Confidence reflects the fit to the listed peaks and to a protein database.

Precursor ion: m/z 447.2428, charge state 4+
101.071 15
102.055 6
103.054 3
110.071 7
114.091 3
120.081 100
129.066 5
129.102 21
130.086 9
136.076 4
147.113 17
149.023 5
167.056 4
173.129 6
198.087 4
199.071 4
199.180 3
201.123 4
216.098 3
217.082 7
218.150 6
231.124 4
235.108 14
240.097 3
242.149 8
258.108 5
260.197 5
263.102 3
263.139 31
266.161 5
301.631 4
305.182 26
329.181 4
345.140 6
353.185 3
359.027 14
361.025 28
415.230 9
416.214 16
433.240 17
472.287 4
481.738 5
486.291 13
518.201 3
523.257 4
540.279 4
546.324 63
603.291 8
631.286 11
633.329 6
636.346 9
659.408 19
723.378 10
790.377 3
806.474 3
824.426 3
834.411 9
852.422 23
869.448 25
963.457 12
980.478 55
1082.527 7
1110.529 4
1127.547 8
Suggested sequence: KHQELSEQFLLQSAK
P(correct): 0.99
Alternative assignments: none found
Calculated mass: 1784.9421 Da; Precursor mass error: -0.0 ppm; Stretches of unproven order: K1-H2, Q3-E4
Annotated peaks:
101.071 15 Imm-Q
102.055 6 Imm-E
103.054 3 ?
110.071 7 Imm-H
114.091 3 ?
120.081 100 Imm-F
129.066 5 ?
129.102 21 y1-H2O
130.086 9 y1-NH3
136.076 4 ?
147.113 17 y1
149.023 5 ?
167.056 4 ?
173.129 6 ?
198.087 4 internal QS-H2O
199.071 4 internal SE-H2O
199.180 3 ?
201.123 4 y2-NH3
216.098 3 internal QS
217.082 7 internal SE
218.150 6 y2
231.124 4 ?
235.108 14 ?
240.097 3 internal QE-H2O
242.149 8 internal LQ
258.108 5 internal QE
260.197 5 ?
263.102 3 ?
263.139 31 ?
266.161 5 b2
301.631 4 ?
305.182 26 y3
329.181 4 internal LQS
345.140 6 internal SEQ
353.185 3 b6-H2O++
359.027 14 ?
361.025 28 ?
415.230 9 y4-H2O
416.214 16 y4-NH3
433.240 17 y4
472.287 4 ?
481.738 5 b8-H2O++
486.291 13 ?
518.201 3 ?
523.257 4 b4
540.279 4 ?
546.324 63 y5
603.291 8 ?
631.286 11 ?
633.329 6 ?
636.346 9 b5
659.408 19 y6
723.378 10 b6
790.377 3 ?
806.474 3 y7
824.426 3 a7
834.411 9 b7-H2O
852.422 23 b7
869.448 25 ?
963.457 12 b8-NH3
980.478 55 b8
1082.527 7 ?
1110.529 4 b9-NH3
1127.547 8 b9

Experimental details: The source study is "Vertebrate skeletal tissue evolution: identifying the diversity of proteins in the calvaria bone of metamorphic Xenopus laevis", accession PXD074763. This sample is of Xenopus laevis origin. The study characterises the protein composition of calvaria (frontoparietal) bone from metamorphic Xenopus laevis tadpoles, to compare variation between sister proteins produced by gene duplication. Bone matrix proteins were extracted sequentially with guanidine (E1) and then EDTA (E2) and analysed by shotgun proteomics. Experimental condition: material: calvaria bone (frontoparietal); time: stage NF60 (metamorphic tadpole). Protein digestion was performed with trypsin. Instrument for these spectra: Q Exactive HF-X. The peak lists were processed by MaxQuant, which moves fragments of known charge to their 1+ m/z.